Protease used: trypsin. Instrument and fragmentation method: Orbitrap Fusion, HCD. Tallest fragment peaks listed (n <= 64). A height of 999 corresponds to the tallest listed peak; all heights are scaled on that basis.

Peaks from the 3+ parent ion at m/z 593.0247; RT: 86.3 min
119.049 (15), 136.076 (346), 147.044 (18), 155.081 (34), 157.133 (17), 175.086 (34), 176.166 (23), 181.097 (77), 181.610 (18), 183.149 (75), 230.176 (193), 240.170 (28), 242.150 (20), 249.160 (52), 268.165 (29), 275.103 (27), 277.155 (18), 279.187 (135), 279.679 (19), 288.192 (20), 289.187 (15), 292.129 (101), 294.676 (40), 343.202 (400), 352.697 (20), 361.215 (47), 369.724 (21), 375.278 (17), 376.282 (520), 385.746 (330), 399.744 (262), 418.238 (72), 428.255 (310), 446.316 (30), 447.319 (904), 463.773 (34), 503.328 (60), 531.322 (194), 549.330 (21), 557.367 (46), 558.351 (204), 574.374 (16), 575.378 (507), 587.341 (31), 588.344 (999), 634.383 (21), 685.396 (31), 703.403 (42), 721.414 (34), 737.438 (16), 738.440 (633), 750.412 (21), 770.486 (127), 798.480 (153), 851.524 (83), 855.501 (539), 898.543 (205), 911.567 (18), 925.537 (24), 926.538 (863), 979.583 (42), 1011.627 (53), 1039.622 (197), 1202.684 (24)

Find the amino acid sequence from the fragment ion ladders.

Given a precursor m/z of 593.0247 and a charge of 3+, the neutral mass equals 1776.052 Da.

y fragments, read from the C-terminus, starting with one water and one proton (19.018):
y1 376.282: +357.264 = K(+229.16)
y2 447.319: +71.037 = A
y3 575.378: +128.059 = Q
y4 738.440: +163.062 = Y
y5 851.524: +113.084 = L/I
y? 979.583: +128.059 = tentatively Q, or A + G, order unknown
Remaining mass between the last y ion and MH+: 797.48 = a gap of unknown composition

b ions: N-terminus first, starting mass one proton (1.007):
b1 361.215: +360.208 = M with the terminal +229.16
b2 418.238: +57.023 = G
b3 531.322: +113.084 = L/I
b4 588.344: +57.022 = G
b5 685.396: +97.052 = P
b6 798.480: +113.084 = L/I
b7 855.501: +57.021 = G
b8 926.538: +71.037 = A
b9 1039.622: +113.084 = L/I
b10 1202.684: +163.062 = Y
From the last b ion up to MH+ less water: 556.36 = a gap of unknown composition

This spectrum was matched to [TMT6plex]-MGLGPIGAIYQAK[TMT6plex], which has a computed mass of 1776.037 Da. The steps do not tell L from I, so the letters chosen there are not shown by the ladders.

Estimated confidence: 0.99
Labelled peaks:
- y1, 376.282
- y2, 447.319
- y3, 575.378
- y3^2, 288.192
- y4, 738.440
- y4^2, 369.724
- y5, 851.524
- y7, 979.583
- b1, 361.215
- b2, 418.238
- b3, 531.322
- b4, 588.344
- b5, 685.396
- b6, 798.480
- b7, 855.501
- b8, 926.538
- b9, 1039.622
- b10, 1202.684
- y3-H2O, 557.367
- y3-NH3, 558.351
- y3-NH3^2, 279.679
- y4-NH3, 721.414
- a3, 503.328
- a6, 770.486
- a8, 898.543
- a9, 1011.627
- prec-NH3^3, 587.341
- int GP, 155.081
- int IGA, 242.150
- int IY-CO, 249.160
- int LGP, 268.165
- int IY, 277.155
- int YQ, 292.129
- immonium Y, 136.076